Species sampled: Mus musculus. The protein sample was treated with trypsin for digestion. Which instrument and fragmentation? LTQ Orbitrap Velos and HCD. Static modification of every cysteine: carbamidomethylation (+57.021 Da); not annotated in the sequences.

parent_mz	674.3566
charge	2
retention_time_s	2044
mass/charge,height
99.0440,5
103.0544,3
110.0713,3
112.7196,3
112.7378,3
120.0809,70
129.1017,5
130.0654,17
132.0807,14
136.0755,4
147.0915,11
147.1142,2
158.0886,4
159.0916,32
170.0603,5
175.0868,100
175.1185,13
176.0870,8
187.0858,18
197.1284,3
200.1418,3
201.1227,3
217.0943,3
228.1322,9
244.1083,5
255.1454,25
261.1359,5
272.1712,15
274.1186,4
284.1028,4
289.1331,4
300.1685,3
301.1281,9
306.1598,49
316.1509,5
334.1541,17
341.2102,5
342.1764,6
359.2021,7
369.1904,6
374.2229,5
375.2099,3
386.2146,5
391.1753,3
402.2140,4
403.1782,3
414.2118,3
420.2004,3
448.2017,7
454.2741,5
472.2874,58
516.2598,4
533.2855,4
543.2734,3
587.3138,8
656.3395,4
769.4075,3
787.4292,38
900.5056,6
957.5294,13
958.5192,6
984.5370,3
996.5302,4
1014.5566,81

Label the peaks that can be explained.
y1 175.1185; y2 272.1712; y3 359.2021; y4 472.2874; y5 587.3138; y7 787.4292; y8 900.5056; y9 957.5294; y10 1014.5566; b2 334.1541; b3 391.1753; b4 448.2017; y2-NH3 255.1454; y3-NH3 342.1764; y4-H2O 454.2741; y6-H2O 656.3395; b5-H2O 543.2734; a2 306.1598; a4 420.2004; int. LS 201.1227; int. GGI 228.1322; int. WG 244.1083; int. WGG 301.1281; int. LSD 316.1509; int. SDLS 403.1782; int. WGGI 414.2118; imm(F) 120.0809; imm(W) 159.0916

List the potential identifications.
#1 FWGGILSDLSPR: confident

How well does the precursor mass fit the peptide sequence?
Error in ppm: +0.3 (calculated m/z 674.3564).

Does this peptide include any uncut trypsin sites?
No site was missed.

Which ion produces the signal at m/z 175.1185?
You are looking at y1 at m/z 175.1185, which corresponds to the last residue (R), charge 1+.

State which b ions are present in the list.
b2, b3 and b4.